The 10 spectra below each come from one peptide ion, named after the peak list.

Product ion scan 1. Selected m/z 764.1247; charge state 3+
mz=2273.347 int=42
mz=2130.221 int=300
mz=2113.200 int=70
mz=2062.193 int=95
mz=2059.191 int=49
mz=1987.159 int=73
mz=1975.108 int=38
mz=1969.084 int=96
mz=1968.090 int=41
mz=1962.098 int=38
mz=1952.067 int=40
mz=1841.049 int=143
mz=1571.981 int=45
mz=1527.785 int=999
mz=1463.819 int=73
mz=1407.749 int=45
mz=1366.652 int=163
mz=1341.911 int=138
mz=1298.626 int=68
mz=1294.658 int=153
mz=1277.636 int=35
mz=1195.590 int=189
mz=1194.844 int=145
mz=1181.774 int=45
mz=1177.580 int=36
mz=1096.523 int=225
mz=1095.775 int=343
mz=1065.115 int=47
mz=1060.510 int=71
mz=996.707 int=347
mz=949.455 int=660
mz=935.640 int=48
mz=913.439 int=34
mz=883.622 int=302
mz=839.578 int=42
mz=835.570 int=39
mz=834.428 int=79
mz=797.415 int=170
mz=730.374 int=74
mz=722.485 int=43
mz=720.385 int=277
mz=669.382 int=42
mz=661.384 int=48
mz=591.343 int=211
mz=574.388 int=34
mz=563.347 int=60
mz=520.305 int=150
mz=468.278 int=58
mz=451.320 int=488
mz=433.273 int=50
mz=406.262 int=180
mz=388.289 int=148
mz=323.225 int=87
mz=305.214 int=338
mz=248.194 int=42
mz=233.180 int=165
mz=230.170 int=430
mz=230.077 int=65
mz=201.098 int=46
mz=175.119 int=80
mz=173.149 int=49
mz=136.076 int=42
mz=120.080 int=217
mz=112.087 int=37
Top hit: [TMTpro]-TNAENDFVVLK[TMTpro]K[TMTpro]
Reliability: 99%
Competing matches: none close
Fragment ions:
120.08,imm F
230.08,ND internal
305.21,intact tag
406.26,b1+
451.32,y1+
520.31,b2+
563.35,a3+
591.34,b3+
720.39,b4+
834.43,b5+
883.62,y2+
949.46,b6+
996.71,y3+
1095.78,y4+
1096.52,b7+
1177.58,b8-H2O+
1194.84,y5+
1195.59,b8+
1277.64,b9-NH3+
1294.66,b9+
1341.91,y6+
1407.75,b10+

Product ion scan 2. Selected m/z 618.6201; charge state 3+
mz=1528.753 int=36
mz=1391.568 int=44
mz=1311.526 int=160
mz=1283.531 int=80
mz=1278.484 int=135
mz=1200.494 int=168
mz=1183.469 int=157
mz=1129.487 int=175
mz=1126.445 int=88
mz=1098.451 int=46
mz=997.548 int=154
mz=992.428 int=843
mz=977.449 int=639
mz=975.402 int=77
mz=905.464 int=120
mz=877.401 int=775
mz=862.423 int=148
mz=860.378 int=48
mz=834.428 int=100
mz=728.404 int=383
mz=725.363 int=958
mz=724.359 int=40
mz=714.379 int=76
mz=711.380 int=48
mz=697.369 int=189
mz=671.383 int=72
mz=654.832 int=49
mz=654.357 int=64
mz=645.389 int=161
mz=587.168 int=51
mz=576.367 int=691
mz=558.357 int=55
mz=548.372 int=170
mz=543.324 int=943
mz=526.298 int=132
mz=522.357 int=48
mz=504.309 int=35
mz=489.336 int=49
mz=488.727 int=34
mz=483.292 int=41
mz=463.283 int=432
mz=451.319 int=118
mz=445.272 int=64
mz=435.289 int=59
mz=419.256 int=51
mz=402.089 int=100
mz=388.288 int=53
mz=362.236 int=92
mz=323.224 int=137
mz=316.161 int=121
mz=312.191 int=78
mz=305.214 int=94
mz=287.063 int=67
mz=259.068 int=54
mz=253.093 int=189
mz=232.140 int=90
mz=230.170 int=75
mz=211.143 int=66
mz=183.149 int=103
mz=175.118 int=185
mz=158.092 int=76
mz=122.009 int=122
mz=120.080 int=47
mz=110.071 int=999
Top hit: [+304.2071]-GTLC[+45.9877]HDC[+45.9877]GQPITGR
Reliability: 90%
Competing matches: none close
Fragment ions:
110.07,imm H
158.09,y1-NH3+
175.12,y1+
183.15,PI-CO internal
211.14,PI internal
232.14,y2+
253.09,HD internal
259.07,C[+45.9877]H-CO internal
287.06,C[+45.9877]H internal
305.21,intact tag
312.19,PIT internal
316.16,y3-NH3+
362.24,b1+
402.09,C[+45.9877]HD internal
435.29,a2+
445.27,b2-H2O+
463.28,b2+
526.30,y5-NH3+
543.32,y5+
548.37,a3+
558.36,b3-H2O+
576.37,b3+
654.36,y6-NH3+
671.38,y6+
697.37,a4+
711.38,y7-NH3+
725.36,b4+
728.40,y7+
834.43,a5+
860.38,y8-NH3+
862.42,b5+
877.40,y8+
975.40,y9-NH3+
977.45,b6+
992.43,y9+
1098.45,a7+
1126.45,b7+
1129.49,y10+
1183.47,b8+
1278.48,y11+
1283.53,a9+
1311.53,b9+
1391.57,y12+

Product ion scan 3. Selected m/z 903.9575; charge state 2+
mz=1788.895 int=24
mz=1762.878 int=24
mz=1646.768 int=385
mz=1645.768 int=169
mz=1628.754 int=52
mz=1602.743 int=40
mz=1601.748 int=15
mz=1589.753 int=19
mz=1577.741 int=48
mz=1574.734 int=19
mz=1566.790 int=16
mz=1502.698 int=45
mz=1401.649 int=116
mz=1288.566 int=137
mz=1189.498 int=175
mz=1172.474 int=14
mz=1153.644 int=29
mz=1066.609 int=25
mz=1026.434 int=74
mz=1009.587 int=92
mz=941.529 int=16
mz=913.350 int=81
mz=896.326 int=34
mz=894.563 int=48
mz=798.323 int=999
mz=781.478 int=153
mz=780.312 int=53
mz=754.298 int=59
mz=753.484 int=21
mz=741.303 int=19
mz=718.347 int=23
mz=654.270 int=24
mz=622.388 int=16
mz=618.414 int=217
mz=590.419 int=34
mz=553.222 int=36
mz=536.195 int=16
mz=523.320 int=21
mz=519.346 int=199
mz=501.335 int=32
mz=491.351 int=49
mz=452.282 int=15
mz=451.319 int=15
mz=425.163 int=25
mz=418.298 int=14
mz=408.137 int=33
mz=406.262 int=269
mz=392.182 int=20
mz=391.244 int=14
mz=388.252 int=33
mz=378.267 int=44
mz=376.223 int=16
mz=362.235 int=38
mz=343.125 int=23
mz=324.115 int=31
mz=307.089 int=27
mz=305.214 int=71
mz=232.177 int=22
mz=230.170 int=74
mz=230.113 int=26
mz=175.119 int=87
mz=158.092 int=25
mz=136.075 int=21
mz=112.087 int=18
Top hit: [+304.2071]-TIVYLDGSTQTC[+45.9877]R
Reliability: 90%
Competing matches: none close
Fragment ions:
112.09,imm R-NH3
136.08,imm Y
158.09,y1-NH3+
175.12,y1+
230.11,TQ internal
305.21,intact tag
307.09,y2-NH3+
324.12,y2+
376.22,IVY internal
378.27,a1+
392.18,YLD internal
406.26,b1+
408.14,y3-NH3+
425.16,y3+
491.35,a2+
501.34,b2-H2O+
519.35,b2+
536.20,y4-NH3+
553.22,y4+
590.42,a3+
618.41,b3+
654.27,y5+
741.30,y6+
753.48,a4+
780.31,y7-H2O+
781.48,b4+
798.32,y7+
894.56,b5+
896.33,y8-NH3+
913.35,y8+
1009.59,b6+
1026.43,y9+
1066.61,b7+
1153.64,b8+
1172.47,y10-NH3+
1189.50,y10+
1288.57,y11+
1401.65,y12+

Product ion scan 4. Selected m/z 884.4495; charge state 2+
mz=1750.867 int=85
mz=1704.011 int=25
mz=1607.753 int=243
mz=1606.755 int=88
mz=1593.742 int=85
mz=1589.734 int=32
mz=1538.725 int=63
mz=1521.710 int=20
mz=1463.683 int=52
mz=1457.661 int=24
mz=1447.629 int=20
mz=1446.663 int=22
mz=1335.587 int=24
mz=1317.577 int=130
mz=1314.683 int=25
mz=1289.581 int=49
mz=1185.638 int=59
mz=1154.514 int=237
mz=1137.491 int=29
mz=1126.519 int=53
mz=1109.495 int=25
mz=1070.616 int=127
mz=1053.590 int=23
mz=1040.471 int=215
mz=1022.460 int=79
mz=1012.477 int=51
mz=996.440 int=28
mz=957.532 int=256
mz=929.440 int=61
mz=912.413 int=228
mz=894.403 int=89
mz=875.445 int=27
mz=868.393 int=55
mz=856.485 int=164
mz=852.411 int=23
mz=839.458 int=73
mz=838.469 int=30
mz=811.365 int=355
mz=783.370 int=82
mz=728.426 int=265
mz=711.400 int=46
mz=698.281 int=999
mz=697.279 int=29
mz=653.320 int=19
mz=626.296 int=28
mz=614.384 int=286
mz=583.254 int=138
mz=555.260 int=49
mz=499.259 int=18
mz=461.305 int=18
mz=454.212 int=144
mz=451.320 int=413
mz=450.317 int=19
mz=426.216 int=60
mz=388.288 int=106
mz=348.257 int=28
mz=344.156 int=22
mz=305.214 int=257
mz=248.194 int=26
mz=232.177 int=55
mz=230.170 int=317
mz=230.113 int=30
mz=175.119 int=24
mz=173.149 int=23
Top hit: [+304.2071]-C[+45.9877]EDITQNYK[+304.2071]
Reliability: 90%
Competing matches: none close
Fragment ions:
230.11,TQ internal
305.21,intact tag
344.16,TQN internal
426.22,a1+
451.32,y1+
454.21,b1+
555.26,a2+
583.25,b2+
614.38,y2+
698.28,b3+
711.40,y3-NH3+
728.43,y3+
783.37,a4+
811.37,b4+
838.47,y4-H2O+
839.46,y4-NH3+
856.49,y4+
875.45,parent-H2O++
894.40,b5-H2O+
912.41,b5+
957.53,y5+
1012.48,a6+
1022.46,b6-H2O+
1040.47,b6+
1053.59,y6-NH3+
1070.62,y6+
1126.52,a7+
1137.49,b7-NH3+
1154.51,b7+
1185.64,y7+
1289.58,a8+
1314.68,y8+
1317.58,b8+

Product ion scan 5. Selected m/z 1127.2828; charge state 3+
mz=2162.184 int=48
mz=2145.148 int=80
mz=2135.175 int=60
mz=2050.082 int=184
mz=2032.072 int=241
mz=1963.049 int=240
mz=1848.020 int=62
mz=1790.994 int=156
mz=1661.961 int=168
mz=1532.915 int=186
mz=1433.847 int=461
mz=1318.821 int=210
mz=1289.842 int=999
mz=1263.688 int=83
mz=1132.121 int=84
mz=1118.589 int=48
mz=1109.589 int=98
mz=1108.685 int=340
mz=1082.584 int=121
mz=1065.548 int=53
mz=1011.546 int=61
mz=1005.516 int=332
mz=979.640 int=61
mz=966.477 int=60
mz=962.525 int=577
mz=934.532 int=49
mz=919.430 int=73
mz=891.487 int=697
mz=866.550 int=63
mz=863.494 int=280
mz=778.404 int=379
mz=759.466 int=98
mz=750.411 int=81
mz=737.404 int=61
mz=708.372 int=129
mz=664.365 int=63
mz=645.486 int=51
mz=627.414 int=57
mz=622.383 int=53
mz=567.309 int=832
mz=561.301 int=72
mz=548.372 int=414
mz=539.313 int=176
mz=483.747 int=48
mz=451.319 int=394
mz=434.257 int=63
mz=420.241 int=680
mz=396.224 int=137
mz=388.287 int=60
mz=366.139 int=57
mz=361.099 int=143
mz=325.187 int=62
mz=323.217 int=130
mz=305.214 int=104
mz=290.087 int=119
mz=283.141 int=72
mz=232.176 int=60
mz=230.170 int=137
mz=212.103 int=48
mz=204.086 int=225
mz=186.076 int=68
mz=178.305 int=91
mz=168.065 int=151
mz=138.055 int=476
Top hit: [+304.2071]-EK[+304.2071]IEPIDVEEGDSIVLPC[+45.9877]NPPK[+304.2071]
Reliability: 90%
Competing matches: none close
Fragment ions:
305.21,intact tag
323.22,y3++
361.10,PC[+45.9877]N internal
434.26,b1+
451.32,y1+
548.37,y2+
627.41,y3-H2O+
759.47,y4+
866.55,b2+
979.64,b3+
1005.52,y6+
1108.69,b4+
1318.82,b6+
1433.85,b7+
1532.92,b8+
1661.96,b9+
1790.99,b10+
1848.02,b11+
1963.05,b12+
2032.07,b13-H2O+
2050.08,b13+
2145.15,b14-H2O+

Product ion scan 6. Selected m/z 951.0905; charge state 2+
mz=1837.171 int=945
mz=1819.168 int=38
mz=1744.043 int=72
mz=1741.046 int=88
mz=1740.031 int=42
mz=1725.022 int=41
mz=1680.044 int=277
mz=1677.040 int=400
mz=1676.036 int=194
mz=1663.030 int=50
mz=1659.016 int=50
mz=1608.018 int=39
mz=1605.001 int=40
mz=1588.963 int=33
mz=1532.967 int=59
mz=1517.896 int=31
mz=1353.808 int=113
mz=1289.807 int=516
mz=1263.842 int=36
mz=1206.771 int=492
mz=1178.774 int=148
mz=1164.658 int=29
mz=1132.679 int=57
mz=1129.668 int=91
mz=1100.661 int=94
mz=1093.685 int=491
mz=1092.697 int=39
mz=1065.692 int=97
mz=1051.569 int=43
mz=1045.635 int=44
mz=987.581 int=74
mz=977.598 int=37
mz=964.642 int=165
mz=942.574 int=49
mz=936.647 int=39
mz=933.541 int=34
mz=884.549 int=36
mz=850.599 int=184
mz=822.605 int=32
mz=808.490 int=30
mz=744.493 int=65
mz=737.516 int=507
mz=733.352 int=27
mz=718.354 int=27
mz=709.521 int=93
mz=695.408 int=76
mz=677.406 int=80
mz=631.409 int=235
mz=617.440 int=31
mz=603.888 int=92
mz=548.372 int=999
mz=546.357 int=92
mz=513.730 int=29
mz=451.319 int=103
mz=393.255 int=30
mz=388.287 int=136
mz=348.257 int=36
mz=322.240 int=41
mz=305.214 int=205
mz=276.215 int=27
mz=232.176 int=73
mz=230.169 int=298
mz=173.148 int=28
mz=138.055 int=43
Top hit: [TMTpro]-K[TMTpro]INELM[Oxidation]PK[TMTpro]
Reliability: 99%
Competing matches: none close
Fragment ions:
305.21,intact tag
451.32,y1+
548.37,y2+
603.89,b5++
631.41,y3-CH4SO+
677.41,b6++
695.41,y3+
709.52,a1+
737.52,b1+
744.49,y4-CH4SO+
808.49,y4+
822.61,a2+
850.60,b2+
936.65,a3+
942.57,parent-NH3++
964.64,b3+
987.58,y6-CH4SO+
1051.57,y6+
1065.69,a4+
1093.69,b4+
1100.66,y7-CH4SO+
1164.66,y7+
1178.77,a5+
1206.77,b5+
1289.81,b6-CH4SO+
1353.81,b6+

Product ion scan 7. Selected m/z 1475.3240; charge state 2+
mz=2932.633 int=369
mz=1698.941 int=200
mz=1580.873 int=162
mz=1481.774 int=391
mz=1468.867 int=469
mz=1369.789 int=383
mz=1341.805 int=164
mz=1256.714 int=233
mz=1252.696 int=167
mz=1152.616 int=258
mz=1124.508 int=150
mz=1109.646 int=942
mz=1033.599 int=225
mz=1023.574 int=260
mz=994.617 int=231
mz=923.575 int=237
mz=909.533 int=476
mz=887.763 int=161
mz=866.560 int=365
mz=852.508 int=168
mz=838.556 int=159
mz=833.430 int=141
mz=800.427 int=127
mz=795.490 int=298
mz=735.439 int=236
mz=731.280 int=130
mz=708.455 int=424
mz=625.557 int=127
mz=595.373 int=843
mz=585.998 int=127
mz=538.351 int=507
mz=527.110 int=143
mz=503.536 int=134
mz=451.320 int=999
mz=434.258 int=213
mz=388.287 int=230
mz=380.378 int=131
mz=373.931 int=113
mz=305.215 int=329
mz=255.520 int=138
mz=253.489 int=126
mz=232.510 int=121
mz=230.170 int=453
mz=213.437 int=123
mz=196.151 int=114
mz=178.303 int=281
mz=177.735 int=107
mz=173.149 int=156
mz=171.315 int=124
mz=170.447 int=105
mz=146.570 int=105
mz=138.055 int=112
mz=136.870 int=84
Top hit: [TMTpro]-EK[TMTpro]GADFLVTEVENGGSLGSK[TMTpro]
Reliability: 99%
Competing matches: none close
Fragment ions:
305.22,intact tag
434.26,b1+
451.32,y1+
538.35,y2+
595.37,y3+
708.46,y4+
795.49,y5+
838.56,a2+
852.51,y6+
866.56,b2+
909.53,y7+
923.58,b3+
994.62,b4+
1023.57,y8+
1109.65,b5+
1152.62,y9+
1256.71,b6+
1341.81,a7+
1369.79,b7+
1468.87,b8+
1481.77,y12+
1698.94,b10+

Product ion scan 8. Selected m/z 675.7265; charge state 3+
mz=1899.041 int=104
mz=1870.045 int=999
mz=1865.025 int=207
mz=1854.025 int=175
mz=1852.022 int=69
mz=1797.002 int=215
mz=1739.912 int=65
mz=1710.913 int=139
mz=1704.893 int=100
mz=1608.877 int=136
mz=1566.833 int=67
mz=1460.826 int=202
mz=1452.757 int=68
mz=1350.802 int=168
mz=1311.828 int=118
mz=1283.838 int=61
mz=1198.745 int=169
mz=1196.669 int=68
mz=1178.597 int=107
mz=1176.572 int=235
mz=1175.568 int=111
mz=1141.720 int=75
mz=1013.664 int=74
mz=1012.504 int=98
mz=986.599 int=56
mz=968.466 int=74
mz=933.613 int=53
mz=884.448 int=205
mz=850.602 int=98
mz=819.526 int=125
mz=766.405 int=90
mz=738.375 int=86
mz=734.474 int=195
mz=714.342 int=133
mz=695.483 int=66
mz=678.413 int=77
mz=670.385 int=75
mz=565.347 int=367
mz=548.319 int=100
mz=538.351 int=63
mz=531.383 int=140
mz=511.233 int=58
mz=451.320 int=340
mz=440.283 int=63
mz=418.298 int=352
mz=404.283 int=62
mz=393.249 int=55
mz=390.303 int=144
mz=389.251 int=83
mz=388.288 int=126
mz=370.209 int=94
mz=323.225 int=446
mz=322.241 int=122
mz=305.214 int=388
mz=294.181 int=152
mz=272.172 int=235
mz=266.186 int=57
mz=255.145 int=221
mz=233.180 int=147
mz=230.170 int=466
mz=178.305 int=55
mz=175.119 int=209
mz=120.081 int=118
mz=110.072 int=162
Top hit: [+304.2071]-LK[+304.2071]YQGLC[+45.9877]PPVPR
Reliability: 90%
Competing matches: none close
Fragment ions:
175.12,y1+
255.15,y2-NH3+
272.17,y2+
294.18,PPV internal
305.21,intact tag
390.30,a1+
418.30,b1+
548.32,y5-NH3+
565.35,y5+
714.34,y6+
850.60,b2+
884.45,y8+
1012.50,y9+
1013.66,b3+
1141.72,b4+
1175.57,y10+
1198.75,b5+
1283.84,a6+
1311.83,b6+
1460.83,b7+

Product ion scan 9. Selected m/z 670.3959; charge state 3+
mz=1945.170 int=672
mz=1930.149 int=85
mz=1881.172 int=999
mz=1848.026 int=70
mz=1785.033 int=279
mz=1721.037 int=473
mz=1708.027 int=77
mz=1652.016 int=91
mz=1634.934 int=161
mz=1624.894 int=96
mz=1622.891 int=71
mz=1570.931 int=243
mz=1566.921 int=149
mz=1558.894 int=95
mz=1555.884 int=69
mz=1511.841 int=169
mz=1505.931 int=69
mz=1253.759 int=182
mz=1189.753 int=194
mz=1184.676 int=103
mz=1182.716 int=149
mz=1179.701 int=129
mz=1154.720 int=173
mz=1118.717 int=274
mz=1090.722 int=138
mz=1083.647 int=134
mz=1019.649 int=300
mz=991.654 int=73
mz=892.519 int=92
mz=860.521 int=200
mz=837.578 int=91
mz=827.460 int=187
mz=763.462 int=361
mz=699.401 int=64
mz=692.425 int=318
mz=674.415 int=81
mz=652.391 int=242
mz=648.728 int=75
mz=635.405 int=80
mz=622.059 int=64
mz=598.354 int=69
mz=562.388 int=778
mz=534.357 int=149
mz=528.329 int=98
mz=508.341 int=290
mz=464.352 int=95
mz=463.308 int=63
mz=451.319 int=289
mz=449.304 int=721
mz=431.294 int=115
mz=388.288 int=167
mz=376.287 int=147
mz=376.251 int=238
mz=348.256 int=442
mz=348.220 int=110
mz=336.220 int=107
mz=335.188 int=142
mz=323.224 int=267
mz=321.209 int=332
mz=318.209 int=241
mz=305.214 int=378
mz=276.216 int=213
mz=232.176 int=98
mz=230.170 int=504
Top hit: [TMTpro]-AM[Oxidation]K[TMTpro]QVAGTM[Oxidation]K[TMTpro]
Reliability: 90%
Competing matches: none close
Fragment ions:
305.21,intact tag
348.26,a1+
376.25,b1+
451.32,y1+
534.36,y2-CH4SO+
598.35,y2+
635.41,y3-CH4SO+
692.43,y4-CH4SO+
699.40,y3+
763.46,y5-CH4SO+
827.46,y5+
1019.65,b4-CH4SO+
1083.65,b4+
1118.72,b5-CH4SO+
1154.72,a5+
1182.72,b5+
1189.75,b6-CH4SO+
1253.76,b6+

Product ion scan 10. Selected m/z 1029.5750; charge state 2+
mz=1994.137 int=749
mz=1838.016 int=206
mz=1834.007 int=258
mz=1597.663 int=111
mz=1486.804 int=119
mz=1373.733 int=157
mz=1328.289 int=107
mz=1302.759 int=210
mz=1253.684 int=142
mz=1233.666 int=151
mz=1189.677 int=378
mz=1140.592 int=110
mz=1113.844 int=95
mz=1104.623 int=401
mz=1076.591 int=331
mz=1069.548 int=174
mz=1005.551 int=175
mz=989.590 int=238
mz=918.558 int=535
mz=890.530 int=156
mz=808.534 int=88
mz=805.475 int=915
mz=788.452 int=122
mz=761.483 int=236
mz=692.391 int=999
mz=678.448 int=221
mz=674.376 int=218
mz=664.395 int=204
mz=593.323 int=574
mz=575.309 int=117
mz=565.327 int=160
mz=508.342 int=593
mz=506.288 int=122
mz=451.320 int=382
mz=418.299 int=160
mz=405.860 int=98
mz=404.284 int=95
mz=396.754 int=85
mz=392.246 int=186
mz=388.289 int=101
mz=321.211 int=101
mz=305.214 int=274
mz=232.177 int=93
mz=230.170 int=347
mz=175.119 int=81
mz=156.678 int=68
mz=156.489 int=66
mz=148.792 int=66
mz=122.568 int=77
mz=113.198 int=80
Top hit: [TMTpro]-SNSVILADEM[Oxidation]GLGK[TMTpro]
Reliability: 99%
Competing matches: none close
Fragment ions:
305.21,intact tag
392.25,b1+
451.32,y1+
506.29,b2+
508.34,y2+
565.33,a3+
575.31,b3-H2O+
593.32,b3+
664.40,a4+
674.38,b4-H2O+
678.45,y4+
692.39,b4+
761.48,y5-CH4SO+
788.45,b5-NH3+
805.48,b5+
890.53,y6-CH4SO+
918.56,b6+
989.59,b7+
1005.55,y7-CH4SO+
1069.55,y7+
1076.59,y8-CH4SO+
1104.62,b8+
1140.59,y8+
1189.68,y9-CH4SO+
1233.67,b9+
1253.68,y9+
1302.76,y10-CH4SO+
1373.73,b11-CH4SO+
1486.80,b12-CH4SO+

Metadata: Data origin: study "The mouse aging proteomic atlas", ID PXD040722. Sampled organism(s): Mus musculus. Protein digestion was performed with trypsin. Instrument used: Orbitrap Fusion Lumos.